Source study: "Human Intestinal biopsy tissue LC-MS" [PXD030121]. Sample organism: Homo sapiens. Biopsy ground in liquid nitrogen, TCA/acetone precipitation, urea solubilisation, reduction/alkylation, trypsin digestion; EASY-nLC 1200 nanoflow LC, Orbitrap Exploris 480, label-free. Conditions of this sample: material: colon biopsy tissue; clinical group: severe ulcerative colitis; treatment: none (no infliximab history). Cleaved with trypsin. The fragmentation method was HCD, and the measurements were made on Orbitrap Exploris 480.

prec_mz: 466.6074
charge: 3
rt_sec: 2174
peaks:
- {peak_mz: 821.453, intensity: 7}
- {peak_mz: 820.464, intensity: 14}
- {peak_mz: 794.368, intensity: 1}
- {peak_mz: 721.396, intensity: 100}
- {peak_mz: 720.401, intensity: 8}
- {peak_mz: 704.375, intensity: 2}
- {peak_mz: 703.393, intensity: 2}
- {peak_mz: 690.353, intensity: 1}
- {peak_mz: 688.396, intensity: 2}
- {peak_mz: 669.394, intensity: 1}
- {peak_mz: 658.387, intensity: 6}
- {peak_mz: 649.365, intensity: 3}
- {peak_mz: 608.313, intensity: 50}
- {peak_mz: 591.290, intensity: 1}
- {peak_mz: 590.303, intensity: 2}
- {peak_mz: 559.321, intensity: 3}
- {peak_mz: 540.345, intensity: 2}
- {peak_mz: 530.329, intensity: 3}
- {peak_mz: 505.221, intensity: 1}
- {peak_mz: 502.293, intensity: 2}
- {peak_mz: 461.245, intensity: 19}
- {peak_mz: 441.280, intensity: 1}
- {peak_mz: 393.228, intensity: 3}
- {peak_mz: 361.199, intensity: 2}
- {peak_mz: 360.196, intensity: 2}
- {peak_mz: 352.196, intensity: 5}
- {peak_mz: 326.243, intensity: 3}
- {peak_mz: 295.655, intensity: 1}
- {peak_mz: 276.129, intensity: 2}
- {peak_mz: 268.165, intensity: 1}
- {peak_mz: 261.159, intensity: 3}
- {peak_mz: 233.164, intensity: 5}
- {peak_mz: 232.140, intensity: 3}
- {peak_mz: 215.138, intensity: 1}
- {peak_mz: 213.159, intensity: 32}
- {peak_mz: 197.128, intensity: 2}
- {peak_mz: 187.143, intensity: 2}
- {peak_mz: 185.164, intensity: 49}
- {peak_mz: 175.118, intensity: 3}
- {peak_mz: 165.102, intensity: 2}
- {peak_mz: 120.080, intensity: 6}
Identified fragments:
175.118 → y1
530.329 → y4
658.387 → y5
441.280 → b4
540.345 → b5
669.394 → b6
120.080 → b2-H2O²⁺
Top hit: KQIAVEAQEILR (prob. 90%)
Mass error: -2.5 ppm | Share of listed intensity explained: 6% | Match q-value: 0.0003 | Taxon: Homo sapiens | Measured neutral mass: 1396.800 Da | Order taken from the database: K1-A4, E9-L11
Probable co-eluting peptide: IVIFTQGR, 2+, precursor 467.28. Ions: b2 213.159, y2 232.140, b3 326.243, y3 360.196, y4 461.245, y5 608.313, y6 721.396, y7 820.464